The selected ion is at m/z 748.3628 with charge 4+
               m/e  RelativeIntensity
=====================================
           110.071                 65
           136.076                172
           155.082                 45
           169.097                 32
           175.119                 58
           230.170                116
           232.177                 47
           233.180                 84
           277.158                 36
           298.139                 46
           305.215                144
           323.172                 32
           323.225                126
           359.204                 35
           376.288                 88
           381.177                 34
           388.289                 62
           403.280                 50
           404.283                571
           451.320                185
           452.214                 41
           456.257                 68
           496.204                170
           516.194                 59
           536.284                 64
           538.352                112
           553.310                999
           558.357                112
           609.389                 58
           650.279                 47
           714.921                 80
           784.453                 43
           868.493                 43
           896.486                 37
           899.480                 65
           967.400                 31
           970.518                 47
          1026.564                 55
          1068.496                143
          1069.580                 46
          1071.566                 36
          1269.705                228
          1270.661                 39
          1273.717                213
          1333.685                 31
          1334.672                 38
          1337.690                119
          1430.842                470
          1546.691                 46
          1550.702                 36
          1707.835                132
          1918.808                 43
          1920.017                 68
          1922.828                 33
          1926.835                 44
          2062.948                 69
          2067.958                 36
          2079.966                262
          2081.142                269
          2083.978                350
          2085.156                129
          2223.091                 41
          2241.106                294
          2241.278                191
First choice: [+304.2071]-VPGPEDATQAGSGPGPAEPSSEDPPPSR
Certainty: 0.90
Competing matches: none in contention
Mods: a TMTpro tag on the N-terminus
Molecular formula: C120[13C]7H197N33[15N]2O48
Precursor mass error: -0.2 ppm
Matched intensity: 39%
Backbone bonds with an ion: 12 of 27
From protein: Egl nine homolog 1 (Egln1, P59722)
Protein positions: 41-68
Taxon: Rattus norvegicus
Neutral mass: 2989.422 Da
Residues the ladder does not order: P2-G3, P4-E5, Q9-A10, G11-E18, P19-D23, P26-S27
Peak identities:
175.119 y1
359.204 y3
456.257 y4
553.310 y5
277.158 y5^2
1068.496 y10
404.283 b1
558.357 b3
784.453 b5
899.480 b6
970.518 b7
1071.566 b8
1270.661 b10
536.284 y5-NH3
376.288 a1
298.139 internal PAE
323.172 internal PGPA
381.177 internal PGPE
452.214 internal PGPAE
496.204 internal PGPED
516.194 internal PSSED
305.215 intact tag

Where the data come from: Organism: Rattus norvegicus. Sample details: material: hippocampus; time: aged (70 weeks old at start); tmt mix: ethanol gavage and water gavage rats; fraction: 7. The enzyme used for digestion was trypsin. Instrument used: Q Exactive HF.